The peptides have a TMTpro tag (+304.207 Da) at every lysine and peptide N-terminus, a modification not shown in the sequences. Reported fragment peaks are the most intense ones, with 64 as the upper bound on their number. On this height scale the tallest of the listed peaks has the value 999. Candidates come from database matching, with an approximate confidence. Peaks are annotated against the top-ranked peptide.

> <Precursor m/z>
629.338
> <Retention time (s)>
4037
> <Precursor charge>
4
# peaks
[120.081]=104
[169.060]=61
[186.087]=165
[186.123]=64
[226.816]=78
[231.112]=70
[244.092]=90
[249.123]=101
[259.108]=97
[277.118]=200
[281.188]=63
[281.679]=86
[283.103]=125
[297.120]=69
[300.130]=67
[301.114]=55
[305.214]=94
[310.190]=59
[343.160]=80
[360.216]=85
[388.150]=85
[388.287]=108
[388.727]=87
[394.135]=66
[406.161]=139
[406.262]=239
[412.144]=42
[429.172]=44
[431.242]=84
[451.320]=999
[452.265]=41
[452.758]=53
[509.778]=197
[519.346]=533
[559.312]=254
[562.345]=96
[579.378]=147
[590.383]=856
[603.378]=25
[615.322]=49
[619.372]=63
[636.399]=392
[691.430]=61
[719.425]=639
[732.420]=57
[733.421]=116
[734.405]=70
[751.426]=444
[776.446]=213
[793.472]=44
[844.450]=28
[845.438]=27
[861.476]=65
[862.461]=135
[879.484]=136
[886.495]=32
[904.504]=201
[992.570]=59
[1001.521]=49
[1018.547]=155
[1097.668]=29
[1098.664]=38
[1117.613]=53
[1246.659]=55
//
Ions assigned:
  451.320 y1 +K
  579.378 y2 +Q
  636.399 y3 +G
  751.426 y4 +D
  879.484 y5 +Q
  992.570 y6 +I
  406.262 b1 +T
  519.346 b2 +L
  590.383 b3 +A
  719.425 b4 +E
  776.446 b5 +G
  904.504 b6 +Q
  1018.547 b7 +N
  1117.613 b8 +V
  1246.659 b9 +E
  281.679 y2-NH3^2
  619.372 y3-NH3
  310.190 y3-NH3^2
  733.421 y4-H2O
  734.405 y4-NH3
  861.476 y5-H2O
  862.461 y5-NH3
  431.242 y5-H2O^2
  886.495 b6-H2O
  1001.521 b7-NH3
  691.430 a4
  186.087 internal GQ
  244.092 internal QD
  249.123 internal EF-CO
  259.108 internal EF-H2O
  277.118 internal EF
  300.130 internal GQN
  301.114 internal QDG
  343.160 internal NVE
  388.150 internal EFE-H2O
  406.161 internal EFE
  429.172 internal EGQN
  120.081 imm(F)
  305.214 cleaved tag
Possible identities:
* TLAEGQNVEFEIQDGQK, 99%
Theoretical neutral mass: 2513.3259 Da
Explained intensity: 80%
Cleavages seen: 15 of 16
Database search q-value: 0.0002
Neutral mass: 2513.323 Da
Order not fixed by the main ion series: F10-E11

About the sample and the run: Enzyme: trypsin. Instrument = Orbitrap Fusion Lumos.